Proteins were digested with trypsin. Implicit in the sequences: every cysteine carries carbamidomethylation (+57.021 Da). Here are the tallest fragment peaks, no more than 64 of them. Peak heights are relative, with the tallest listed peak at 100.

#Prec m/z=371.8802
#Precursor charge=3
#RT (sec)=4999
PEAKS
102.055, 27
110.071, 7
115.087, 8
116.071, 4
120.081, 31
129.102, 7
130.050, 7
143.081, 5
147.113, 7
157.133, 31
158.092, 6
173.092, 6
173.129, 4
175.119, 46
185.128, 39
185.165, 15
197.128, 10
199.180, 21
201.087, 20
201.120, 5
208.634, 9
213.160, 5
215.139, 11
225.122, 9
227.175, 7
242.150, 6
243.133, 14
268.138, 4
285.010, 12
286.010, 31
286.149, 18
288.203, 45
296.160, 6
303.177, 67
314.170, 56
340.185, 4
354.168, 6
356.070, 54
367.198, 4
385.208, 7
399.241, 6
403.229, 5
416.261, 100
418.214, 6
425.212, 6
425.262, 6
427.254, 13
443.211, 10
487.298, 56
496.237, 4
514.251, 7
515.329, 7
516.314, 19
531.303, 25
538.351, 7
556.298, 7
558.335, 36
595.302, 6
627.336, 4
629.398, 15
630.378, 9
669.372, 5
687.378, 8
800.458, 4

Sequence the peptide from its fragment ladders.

The neutral mass calculated from the precursor m/z 371.8802 and charge 3+ is 1112.619 Da.

y ladder, starting at 19.018 for water plus a proton, read from the C-terminus:
y1 175.119: +156.101 = R
y2 303.177: +128.058 = Q
y3 416.261: +113.084 = L/I
y4 487.298: +71.037 = A
y5 558.335: +71.037 = A
y6 687.378: +129.043 = E
y7 800.458: +113.080 = L/I
Remaining mass between the last y ion and MH+: 313.17 = a gap of unknown composition

In the b series, reading runs from the N-terminus and begins at a proton (1.007):
b2 185.128: +184.121 = a gap that could be A + L/I
b3 314.170: +129.042 = E
b4 427.254: +113.084 = L/I
b5 556.298: +129.044 = E
b6 627.336: +71.038 = A

The steps fix (184.121 Da)ELEAALQR, where a mass stands for residues that they leave open. Any L could be I.

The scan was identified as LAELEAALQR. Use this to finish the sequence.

Gap 184.121 -> LA (184.121)
Its calculated mass is 1112.619 Da, and the precursor gives 1112.619.

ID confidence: confident
Marked peaks: 175.12 (y1), 303.18 (y2), 416.26 (y3), 208.63 (y3(2+)), 487.30 (y4), 558.34 (y5), 687.38 (y6), 800.46 (y7), 185.13 (b2), 314.17 (b3), 427.25 (b4), 556.30 (b5), 627.34 (b6), 158.09 (y1-17), 286.15 (y2-17), 669.37 (y6-18), 296.16 (b3-18), 157.13 (a2), 115.09 (int AA-28), 143.08 (int AA), 173.09 (int AE-28), 201.09 (int AE), 215.14 (int EL-28), 225.12 (int EL-18), 242.15 (int LQ), 243.13 (int EL), 385.21 (int LEAA), 443.21 (int AELE), 102.06 (Imm-E)